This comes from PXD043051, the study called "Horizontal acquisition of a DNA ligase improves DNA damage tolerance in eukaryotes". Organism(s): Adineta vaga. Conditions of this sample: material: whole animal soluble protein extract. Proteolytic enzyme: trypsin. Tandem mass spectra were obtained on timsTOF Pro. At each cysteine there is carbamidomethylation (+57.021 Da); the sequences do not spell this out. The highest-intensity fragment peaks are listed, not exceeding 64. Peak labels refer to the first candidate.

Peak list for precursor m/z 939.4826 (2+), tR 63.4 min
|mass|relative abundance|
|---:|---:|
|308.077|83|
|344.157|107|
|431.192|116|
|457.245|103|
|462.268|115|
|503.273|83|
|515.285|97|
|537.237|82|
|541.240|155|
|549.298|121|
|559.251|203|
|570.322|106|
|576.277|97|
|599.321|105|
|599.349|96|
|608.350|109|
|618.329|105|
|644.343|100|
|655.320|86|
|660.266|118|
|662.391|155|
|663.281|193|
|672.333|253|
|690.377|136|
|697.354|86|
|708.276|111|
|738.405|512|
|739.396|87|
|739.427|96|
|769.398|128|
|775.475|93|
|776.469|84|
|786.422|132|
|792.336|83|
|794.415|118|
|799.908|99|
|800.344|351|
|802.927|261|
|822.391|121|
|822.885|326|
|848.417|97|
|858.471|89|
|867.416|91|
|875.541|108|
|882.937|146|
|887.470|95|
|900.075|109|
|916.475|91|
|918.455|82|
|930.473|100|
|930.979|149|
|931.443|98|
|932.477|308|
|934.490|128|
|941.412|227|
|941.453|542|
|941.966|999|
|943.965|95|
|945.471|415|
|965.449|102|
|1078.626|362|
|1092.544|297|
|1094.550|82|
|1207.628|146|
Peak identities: 462.268 y(4), 549.298 y(5) +S, 662.391 y(6) +L, 775.475 y(7) +I, 1078.626 y(10) +GFV, 608.350 y(11)²⁺ +H, 738.405 y(13)²⁺ +PY, 802.927 y(14)²⁺ +E, 882.937 y(15)²⁺ +C, 663.281 b(5), 800.344 b(6) +H, 599.349 y(11)-H2O²⁺, 794.415 y(14)-NH3²⁺, 799.908 b(14)-H2O²⁺, 930.473 precursor-H2O²⁺, 930.979 precursor-NH3²⁺
Top hit: ICEPYHGFVILSTVSR 0.50; LCEPYHGFVILSTVSR 0.50
These differ only by I and L, which have the same mass.